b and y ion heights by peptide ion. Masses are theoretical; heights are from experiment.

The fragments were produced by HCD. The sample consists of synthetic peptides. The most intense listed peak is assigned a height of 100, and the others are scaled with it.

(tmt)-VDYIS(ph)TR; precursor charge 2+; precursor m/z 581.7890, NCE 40
175.119 53 y1
276.167 21 y2
329.239 19 b1
444.266 100 b2
607.329 38 b3
720.413 7 b4

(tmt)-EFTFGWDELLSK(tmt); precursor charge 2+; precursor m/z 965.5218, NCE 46
359.213 100 b1
376.276 22 y1
463.308 31 y2
506.281 42 b2
576.392 12 y3
607.329 33 b3
689.476 6 y4
754.397 12 b4
811.419 15 b5
818.518 4 y5
933.545 2 y6
997.498 2 b6
1112.525 13 b7
1241.568 4 b8

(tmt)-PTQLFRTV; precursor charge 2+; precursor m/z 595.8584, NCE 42
118.086 7 y1
219.134 19 y2
375.235 11 y3
428.271 26 b2
486.795 27 b6++
522.303 11 y4
537.319 10 b7++
556.329 100 b3
635.388 11 y5
669.413 73 b4
763.446 11 y6
816.482 28 b5
864.494 13 y7

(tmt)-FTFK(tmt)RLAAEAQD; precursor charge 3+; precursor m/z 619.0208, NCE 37
134.045 45 y1
262.103 29 y2
333.140 9 y3
377.239 25 b1
478.286 14 b2
491.810 18 b4++
569.860 12 b5++
615.854 4 y9++
625.355 4 b3
626.403 2 b6++
661.921 14 b7++
697.440 12 b8++
761.961 100 b9++
797.479 45 b10++
861.509 5 b11++